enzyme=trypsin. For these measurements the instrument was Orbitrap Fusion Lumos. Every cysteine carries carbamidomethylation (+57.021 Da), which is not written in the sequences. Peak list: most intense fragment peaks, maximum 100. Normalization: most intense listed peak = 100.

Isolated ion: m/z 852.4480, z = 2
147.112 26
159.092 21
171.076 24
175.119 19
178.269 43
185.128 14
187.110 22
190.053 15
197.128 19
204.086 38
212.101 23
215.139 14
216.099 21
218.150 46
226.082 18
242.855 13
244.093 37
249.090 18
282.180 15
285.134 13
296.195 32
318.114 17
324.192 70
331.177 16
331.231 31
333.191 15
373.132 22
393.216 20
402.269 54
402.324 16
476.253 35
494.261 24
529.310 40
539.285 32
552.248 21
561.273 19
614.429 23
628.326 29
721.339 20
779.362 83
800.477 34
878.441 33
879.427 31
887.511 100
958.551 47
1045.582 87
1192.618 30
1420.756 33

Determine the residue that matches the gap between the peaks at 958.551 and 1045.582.
The difference is 87.031, which corresponds to serine (S), residue mass 87.032.

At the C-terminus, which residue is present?
K, that is, lysine.

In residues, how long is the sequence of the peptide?
Length: 17 residues.

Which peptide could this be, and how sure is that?
[-17.0265]-QLVSTM[+15.9949]SASADVLALAK
Reliability: secure

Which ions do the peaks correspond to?
mz,ion
147.112,y1 +K
218.150,y2 +A
331.231,y3 +L
402.269,y4 +A
614.429,y6 +VL
800.477,y8 +AD
887.511,y9 +S
958.551,y10 +A
1045.582,y11 +S
1192.618,y12 +M[+15.9949]
324.192,b3 +[-17.0265]-QLV
393.216,b4-H2O
494.261,b5-H2O
197.128,a2
296.195,a3
185.128,internal LA
249.090,internal TM[+15.9949]

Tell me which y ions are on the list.
y1, y2, y3, y4, y6, y8, y9, y10, y11 and y12.